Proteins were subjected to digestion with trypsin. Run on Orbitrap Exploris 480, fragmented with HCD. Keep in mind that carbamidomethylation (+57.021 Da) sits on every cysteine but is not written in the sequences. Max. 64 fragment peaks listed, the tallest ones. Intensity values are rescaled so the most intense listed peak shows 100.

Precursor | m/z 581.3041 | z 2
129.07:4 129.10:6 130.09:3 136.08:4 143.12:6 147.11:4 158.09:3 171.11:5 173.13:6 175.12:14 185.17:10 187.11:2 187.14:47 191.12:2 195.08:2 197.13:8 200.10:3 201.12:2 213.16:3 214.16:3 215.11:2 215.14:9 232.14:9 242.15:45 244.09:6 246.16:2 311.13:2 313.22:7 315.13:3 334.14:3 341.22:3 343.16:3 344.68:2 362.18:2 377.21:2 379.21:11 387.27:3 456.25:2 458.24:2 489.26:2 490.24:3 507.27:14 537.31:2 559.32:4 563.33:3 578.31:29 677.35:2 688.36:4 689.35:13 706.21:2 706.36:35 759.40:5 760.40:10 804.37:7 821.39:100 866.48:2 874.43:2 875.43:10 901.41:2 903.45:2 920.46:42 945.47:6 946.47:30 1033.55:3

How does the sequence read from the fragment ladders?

In neutral form, the 2+ precursor at m/z 581.3041 has a mass of 1160.594 Da.

The y-ion series, read from the C-terminus, with a start of 19.018 (water plus a proton):
y1 175.12: +156.10 = R
y2 232.14: +57.02 = G
y3 379.21: +147.07 = F
y4 507.27: +128.06 = Q
y5 578.31: +71.04 = A
y6 706.36: +128.05 = Q
y7 821.39: +115.03 = D
y8 920.46: +99.07 = V
y9 1033.55: +113.09 = L/I
Subtract the last y ion from the whole peptide (MH+): 128.05 = possibly Q, or A + G

b series, N-terminal residue first, counted from a proton (1.007):
b(n) 129.07: +128.06 = possibly Q, or A + G
b(n) 242.15: +113.08 = L/I
b(n) 341.22: +99.07 = V
b(n) 456.25: +115.03 = D

Combined: [128.06 Da]LVDQAQFGR. These steps give only the mass of each gap. Read L as L or I.

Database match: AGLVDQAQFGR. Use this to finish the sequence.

Gap 128.06 -> AG (128.059)
Calculated mass 1160.594 Da; observed 1160.594 Da.

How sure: 99%
Annotated peaks:
  129.07 b(2)
  143.12 internal GL-CO
  158.09 y(1)-NH3
  171.11 internal GL
  175.12 y(1)
  185.17 internal LV-CO
  200.10 internal QA
  213.16 internal LV
  214.16 a(3)
  215.11 y(2)-NH3
  232.14 y(2)
  242.15 b(3)
  244.09 internal DQ
  313.22 a(4)
  315.13 internal DQA
  341.22 b(4)
  343.16 internal VDQ
  362.18 y(3)-NH3
  379.21 y(3)
  456.25 b(5)
  489.26 y(4)-H2O
  490.24 y(4)-NH3
  507.27 y(4)
  578.31 y(5)
  689.35 y(6)-NH3
  706.36 y(6)
  804.37 y(7)-NH3
  821.39 y(7)
  920.46 y(8)
  1033.55 y(9)